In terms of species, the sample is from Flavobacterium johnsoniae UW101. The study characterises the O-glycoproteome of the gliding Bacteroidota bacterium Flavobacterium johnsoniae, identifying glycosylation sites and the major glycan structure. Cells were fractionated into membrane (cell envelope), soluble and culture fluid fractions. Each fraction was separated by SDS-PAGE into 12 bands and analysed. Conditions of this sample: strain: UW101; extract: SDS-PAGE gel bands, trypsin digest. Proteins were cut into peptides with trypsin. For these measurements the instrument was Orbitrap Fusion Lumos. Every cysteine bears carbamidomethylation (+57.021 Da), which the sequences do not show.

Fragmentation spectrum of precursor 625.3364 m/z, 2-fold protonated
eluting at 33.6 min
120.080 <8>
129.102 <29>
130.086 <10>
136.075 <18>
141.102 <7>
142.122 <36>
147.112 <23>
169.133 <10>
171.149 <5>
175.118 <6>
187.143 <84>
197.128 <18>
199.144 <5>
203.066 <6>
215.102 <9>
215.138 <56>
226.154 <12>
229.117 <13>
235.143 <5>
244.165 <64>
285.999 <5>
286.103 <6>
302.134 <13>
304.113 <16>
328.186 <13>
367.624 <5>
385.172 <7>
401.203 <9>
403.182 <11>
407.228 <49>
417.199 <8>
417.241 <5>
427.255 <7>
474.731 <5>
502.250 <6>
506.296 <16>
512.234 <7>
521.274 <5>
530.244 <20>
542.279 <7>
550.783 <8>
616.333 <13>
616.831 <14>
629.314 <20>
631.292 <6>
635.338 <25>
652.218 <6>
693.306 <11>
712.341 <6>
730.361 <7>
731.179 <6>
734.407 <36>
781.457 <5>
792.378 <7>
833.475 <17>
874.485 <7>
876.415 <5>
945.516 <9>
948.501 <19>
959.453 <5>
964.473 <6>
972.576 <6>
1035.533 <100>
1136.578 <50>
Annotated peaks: 1035.53: y9; 187.14: a2; 244.17: y2; 215.14: b2; 1136.58: y10; 407.23: y3; 734.41: y6; 129.10: y1-H2O; 635.34: y5; 147.11: y1; 948.50: y8; 136.08: immonium Y; 197.13: b2-H2O; 833.48: y7; 506.30: y4; 304.11: TSD internal; 616.83: prec-H2O++ 13C; 302.13: SDV internal; 616.33: prec-H2O++; 328.19: VVE internal; 229.12: VE internal; 226.15: y2-H2O; 403.18: TSDV internal; 130.09: y1-NH3; 215.10: DV internal; 401.20: SDVV internal; 417.20: b4; 427.26: VVEV internal; 203.07: SD internal; 286.10: TSD-H2O internal; 199.14: VV internal; 417.24: y7++; 171.15: VV-CO internal
Proposed peptides:
#1 ITSDVVEVYPK, probability 99%
Modified residues: none
Calculated mass: 1248.6602 Da
Bonds covered: 10 of 10
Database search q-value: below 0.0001